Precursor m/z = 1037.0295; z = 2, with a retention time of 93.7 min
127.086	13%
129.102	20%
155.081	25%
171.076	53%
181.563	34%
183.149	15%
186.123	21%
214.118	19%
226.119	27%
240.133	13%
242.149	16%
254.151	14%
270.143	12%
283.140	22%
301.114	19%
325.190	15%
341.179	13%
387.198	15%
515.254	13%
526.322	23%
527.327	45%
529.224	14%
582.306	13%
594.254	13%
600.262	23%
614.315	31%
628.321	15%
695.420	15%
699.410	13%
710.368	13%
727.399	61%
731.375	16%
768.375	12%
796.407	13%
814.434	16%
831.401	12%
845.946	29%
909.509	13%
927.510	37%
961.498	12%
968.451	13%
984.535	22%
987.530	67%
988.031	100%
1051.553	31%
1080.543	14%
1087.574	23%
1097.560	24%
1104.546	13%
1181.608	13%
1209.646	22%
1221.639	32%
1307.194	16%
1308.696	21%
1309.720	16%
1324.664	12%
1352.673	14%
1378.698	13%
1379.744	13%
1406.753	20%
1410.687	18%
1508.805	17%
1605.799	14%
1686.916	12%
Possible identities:
  KEEQVISLGPQVAEGENVF - 99%
Modified residues: none
Error: +0.9 ppm
Cleavages seen: 10 of 18
Source protein: Small ribosomal subunit protein uS11 (RPS14, P62263)
Position in protein: 10-28
Taxon: Homo sapiens
Neutral mass: 2072.044 Da
Cleavage: one end was not made by the enzyme
Peak assignments: 240.13 [b2-H2O], 283.14 [int. GPQ], 301.11 [int. GEN], 325.19 [int. PQV], 515.25 [b4], 614.32 [b5], 710.37 [b6-NH3], 727.40 [b6], 796.41 [b7-H2O], 814.43 [b7], 909.51 [b8-H2O], 927.51 [b8], 984.54 [b9], 1209.65 [b11], 1308.70 [b12], 1379.74 [b13], 1508.81 [b14]

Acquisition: Taxonomy: Homo sapiens. Protein cleavage by chymotrypsin. Spectra were acquired by HCD fragmentation; the instrument was Orbitrap Eclipse.